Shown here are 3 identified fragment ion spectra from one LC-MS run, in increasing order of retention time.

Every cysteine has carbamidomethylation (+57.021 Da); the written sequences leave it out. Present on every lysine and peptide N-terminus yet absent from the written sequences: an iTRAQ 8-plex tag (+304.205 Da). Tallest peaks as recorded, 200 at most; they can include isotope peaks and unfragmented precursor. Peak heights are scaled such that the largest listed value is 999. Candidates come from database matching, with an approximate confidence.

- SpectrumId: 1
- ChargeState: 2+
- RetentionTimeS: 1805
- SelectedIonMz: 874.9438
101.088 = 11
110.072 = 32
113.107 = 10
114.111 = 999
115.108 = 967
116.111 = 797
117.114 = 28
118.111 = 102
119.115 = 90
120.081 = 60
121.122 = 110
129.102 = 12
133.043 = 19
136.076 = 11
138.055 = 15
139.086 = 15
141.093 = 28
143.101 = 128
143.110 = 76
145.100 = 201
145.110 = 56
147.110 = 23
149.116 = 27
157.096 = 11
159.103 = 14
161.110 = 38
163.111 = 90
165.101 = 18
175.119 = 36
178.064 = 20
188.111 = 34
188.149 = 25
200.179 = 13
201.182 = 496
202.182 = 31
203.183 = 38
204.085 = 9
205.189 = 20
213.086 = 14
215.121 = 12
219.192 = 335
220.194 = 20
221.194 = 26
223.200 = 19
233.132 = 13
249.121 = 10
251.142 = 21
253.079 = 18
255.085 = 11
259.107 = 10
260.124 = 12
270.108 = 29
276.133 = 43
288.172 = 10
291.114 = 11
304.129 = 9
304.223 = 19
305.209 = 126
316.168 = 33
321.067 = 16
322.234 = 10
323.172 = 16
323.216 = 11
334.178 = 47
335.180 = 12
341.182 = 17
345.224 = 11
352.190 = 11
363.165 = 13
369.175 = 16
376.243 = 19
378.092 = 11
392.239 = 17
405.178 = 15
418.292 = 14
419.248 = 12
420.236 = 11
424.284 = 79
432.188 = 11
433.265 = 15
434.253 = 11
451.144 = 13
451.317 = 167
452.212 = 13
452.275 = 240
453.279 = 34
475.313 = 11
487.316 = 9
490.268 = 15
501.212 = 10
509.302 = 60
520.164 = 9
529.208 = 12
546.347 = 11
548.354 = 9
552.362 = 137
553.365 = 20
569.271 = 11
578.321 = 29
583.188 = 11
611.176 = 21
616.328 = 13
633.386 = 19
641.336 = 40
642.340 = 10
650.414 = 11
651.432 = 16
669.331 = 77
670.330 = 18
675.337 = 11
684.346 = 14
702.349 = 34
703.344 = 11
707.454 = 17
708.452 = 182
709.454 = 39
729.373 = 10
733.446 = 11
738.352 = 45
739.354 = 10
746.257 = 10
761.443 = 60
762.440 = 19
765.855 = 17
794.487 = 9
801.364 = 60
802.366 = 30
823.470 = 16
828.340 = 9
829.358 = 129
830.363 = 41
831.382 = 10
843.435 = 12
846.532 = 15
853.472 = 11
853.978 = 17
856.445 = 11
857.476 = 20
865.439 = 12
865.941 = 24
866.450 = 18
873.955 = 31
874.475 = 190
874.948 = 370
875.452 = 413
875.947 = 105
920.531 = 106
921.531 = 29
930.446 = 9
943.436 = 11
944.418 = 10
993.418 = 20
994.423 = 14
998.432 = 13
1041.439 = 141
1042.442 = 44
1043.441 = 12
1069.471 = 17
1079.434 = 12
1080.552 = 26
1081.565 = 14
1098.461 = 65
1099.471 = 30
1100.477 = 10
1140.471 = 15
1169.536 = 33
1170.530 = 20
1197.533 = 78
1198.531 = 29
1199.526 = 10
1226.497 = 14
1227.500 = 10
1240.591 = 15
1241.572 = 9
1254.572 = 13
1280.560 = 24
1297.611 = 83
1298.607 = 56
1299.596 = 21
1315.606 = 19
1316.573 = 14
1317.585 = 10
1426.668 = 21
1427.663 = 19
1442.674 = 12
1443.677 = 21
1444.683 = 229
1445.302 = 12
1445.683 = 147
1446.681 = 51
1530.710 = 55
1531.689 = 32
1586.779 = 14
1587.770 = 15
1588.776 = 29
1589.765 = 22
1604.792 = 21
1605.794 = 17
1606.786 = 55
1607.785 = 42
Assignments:
- y1, 451.32
- y2, 552.36
- y3, 651.43
- y4, 708.45
- y5, 823.47
- y6, 920.53
- y7, 1080.55
- y8, 1240.59
- y9, 1297.61
- b1, 452.28
- b2, 509.30
- b3, 669.33
- b4, 829.36
- b6, 1041.44
- b7, 1098.46
- b8, 1197.53
- b9-H2O, 1280.56
- a1, 424.28
- a3, 641.34
- a4, 801.36
- a8, 1169.54
- precursor-H2O++, 865.94
- precursor++, 874.95
- int(PDG), 270.11
- int(PDGV), 369.18
- imm C(cam), 133.04
- intact tag, 305.21
- reporter, 113.11
- reporter, 114.11
- reporter, 115.11
- reporter, 116.11
- reporter, 117.11
- reporter, 118.11
- reporter, 119.12
- reporter, 121.12
- b1 isotope, 453.28
- y2 isotope, 553.37
- a3 isotope, 642.34
- b3 isotope, 670.33
- y4 isotope, 709.45
- a4 isotope, 802.37
- b4 isotope, 830.36
- precursor-H2O++ isotope, 866.45
- precursor++ isotope, 875.45
- precursor++ 2nd isotope, 875.95
- y6 isotope, 921.53
- b6 isotope, 1042.44
- b6 2nd isotope, 1043.44
- b7 isotope, 1099.47
- b7 2nd isotope, 1100.48
- a8 isotope, 1170.53
- b8 isotope, 1198.53
- b8 2nd isotope, 1199.53
- y9 isotope, 1298.61
Call: FGCCPDGVTK - 99%
Modifications: only the fixed ones
Chemical formula: C61[13C]14H121N19[15N]2O22S2
Error: -6.7 ppm
Protein match: Lacunin (C7M84_016398, A0A423SN99)

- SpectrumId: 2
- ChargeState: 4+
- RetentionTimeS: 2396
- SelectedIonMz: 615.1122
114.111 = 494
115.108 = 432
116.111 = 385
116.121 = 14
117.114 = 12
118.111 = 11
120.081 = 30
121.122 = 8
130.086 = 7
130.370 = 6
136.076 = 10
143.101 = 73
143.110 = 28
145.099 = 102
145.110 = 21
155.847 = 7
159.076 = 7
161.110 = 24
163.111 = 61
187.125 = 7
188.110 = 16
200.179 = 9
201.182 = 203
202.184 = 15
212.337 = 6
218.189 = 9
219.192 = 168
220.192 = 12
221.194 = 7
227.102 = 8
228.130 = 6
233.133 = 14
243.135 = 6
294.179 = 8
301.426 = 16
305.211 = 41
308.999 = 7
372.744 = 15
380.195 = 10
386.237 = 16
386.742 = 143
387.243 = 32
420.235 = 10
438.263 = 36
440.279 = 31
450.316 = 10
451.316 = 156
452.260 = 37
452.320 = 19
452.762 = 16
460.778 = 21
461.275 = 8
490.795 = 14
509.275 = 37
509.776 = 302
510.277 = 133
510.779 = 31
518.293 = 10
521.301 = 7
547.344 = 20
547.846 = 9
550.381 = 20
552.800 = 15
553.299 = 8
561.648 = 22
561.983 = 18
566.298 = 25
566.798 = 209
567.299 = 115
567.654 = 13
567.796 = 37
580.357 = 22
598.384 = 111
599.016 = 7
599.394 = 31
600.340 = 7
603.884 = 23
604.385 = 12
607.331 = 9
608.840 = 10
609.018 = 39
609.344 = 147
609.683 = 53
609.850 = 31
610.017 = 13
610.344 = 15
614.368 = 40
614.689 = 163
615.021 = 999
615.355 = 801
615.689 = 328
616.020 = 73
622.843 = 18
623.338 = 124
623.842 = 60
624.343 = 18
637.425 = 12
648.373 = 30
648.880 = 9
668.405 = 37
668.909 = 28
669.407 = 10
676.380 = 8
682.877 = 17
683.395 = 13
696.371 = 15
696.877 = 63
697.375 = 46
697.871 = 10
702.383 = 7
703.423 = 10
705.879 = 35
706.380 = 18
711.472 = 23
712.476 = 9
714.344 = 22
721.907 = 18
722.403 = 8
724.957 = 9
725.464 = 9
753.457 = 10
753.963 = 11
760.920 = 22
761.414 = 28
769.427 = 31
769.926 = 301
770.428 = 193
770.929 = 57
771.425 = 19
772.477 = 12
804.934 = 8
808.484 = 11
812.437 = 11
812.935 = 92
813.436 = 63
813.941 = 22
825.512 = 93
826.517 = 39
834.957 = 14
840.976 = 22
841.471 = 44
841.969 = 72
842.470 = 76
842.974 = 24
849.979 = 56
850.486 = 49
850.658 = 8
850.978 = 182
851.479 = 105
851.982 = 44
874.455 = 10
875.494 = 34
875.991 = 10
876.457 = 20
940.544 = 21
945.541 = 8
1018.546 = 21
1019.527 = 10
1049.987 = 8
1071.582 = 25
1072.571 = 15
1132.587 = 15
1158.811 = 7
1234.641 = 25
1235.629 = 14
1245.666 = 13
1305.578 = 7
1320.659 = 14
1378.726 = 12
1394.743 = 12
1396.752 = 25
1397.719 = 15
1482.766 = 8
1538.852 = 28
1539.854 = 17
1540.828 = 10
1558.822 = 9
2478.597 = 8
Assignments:
- y1, 451.32
- y2, 550.38
- y3, 637.43
- y10++, 682.88
- b1, 420.24
- b3++, 490.80
- b4++, 547.34
- b5++, 603.88
- b6++, 668.41
- b7++, 724.96
- b8++, 753.46
- b10++, 875.49
- y8-H2O++, 552.80
- y9-NH3, 1234.64
- intact tag, 305.21
- reporter, 114.11
- reporter, 115.11
- reporter, 116.11
- reporter, 116.12
- reporter, 117.11
- reporter, 118.11
- reporter, 121.12
- y1 isotope, 452.32
- b4++ isotope, 547.85
- y8-H2O++ isotope, 553.30
- b5++ isotope, 604.39
- b6++ isotope, 668.91
- b6++ 2nd isotope, 669.41
- b7++ isotope, 725.46
- b8++ isotope, 753.96
- b10++ isotope, 875.99
Call: DKQILEIGEDASVK - 90%
Modifications: only the fixed ones
Chemical formula: C87[13C]21H185N26[15N]3O34
Error: -2.3 ppm
Protein match: Ubiquilin-4 (C7M84_002805, A0A3R7PPE5)

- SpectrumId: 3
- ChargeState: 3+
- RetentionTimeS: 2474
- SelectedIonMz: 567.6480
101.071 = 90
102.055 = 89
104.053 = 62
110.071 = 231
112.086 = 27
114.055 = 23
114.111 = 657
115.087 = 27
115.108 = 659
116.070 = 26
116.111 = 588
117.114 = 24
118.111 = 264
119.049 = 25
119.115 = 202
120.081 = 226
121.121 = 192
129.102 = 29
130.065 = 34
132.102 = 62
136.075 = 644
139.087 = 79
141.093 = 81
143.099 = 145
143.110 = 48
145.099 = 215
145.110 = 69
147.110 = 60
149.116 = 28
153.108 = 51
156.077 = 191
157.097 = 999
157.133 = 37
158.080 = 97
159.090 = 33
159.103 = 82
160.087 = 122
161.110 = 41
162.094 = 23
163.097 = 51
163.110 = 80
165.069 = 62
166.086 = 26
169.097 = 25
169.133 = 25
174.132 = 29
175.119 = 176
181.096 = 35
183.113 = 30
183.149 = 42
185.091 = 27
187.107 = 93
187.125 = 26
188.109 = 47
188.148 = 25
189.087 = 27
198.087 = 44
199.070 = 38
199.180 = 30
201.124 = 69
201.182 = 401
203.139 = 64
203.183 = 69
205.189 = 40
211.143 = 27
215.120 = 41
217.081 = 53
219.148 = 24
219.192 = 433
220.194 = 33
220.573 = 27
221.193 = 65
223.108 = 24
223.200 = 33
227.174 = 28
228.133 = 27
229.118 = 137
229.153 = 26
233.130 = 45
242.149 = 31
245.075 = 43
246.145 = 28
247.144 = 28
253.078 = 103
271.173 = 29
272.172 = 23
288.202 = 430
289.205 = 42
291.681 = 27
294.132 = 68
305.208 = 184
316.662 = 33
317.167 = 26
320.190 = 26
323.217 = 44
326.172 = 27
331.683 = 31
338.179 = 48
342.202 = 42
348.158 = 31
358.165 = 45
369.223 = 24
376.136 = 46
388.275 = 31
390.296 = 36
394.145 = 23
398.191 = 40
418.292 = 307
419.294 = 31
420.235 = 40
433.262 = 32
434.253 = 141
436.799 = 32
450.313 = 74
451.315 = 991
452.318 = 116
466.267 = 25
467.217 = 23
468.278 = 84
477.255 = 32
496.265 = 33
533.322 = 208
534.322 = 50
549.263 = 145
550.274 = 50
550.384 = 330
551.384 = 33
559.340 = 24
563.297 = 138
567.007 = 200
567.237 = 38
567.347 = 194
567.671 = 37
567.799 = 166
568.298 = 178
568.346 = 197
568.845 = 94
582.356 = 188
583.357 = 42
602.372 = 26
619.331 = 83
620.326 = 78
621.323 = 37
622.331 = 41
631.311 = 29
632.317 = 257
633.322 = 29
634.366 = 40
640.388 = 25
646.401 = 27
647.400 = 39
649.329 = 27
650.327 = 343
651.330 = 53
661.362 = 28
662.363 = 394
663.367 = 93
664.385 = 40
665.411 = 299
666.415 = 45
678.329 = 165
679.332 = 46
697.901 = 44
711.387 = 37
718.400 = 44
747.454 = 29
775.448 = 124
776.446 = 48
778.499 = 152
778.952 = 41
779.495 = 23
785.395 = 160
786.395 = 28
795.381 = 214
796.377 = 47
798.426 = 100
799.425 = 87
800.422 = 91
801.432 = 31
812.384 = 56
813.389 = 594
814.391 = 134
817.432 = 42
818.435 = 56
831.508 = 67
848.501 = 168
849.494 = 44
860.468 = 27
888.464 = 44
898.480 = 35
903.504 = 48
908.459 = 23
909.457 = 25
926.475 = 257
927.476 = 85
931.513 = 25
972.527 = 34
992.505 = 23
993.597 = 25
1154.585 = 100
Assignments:
- y1, 451.32
- y2, 582.36
- y2++, 291.68
- y4, 798.43
- b1, 418.29
- b2, 533.32
- b3, 662.36
- b4, 775.45
- b5, 903.50
- y5-NH3, 909.46
- b6-H2O, 972.53
- a1, 390.30
- a3, 634.37
- a4, 747.45
- imm Q, 101.07
- imm E, 102.06
- imm M, 104.05
- intact tag, 305.21
- reporter, 114.11
- reporter, 115.11
- reporter, 116.11
- reporter, 117.11
- reporter, 118.11
- reporter, 119.12
- reporter, 121.12
- b1 isotope, 419.29
- y1 isotope, 452.32
- b2 isotope, 534.32
- y2 isotope, 583.36
- b3 isotope, 663.37
- b4 isotope, 776.45
- y4 isotope, 799.43
Call: IDELQSEMK - 99%
Modifications: only the fixed ones
Chemical formula: C59[13C]14H125N17[15N]2O24S
Error: -3.2 ppm

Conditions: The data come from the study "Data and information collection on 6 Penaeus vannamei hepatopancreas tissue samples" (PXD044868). Sample from Penaeus vannamei. Recorded for this sample: material: hepatopancreas; treatment: white spot syndrome virus infection; time: 12 h post infection. Digest: trypsin. Analysis was carried out on Q Exactive HF.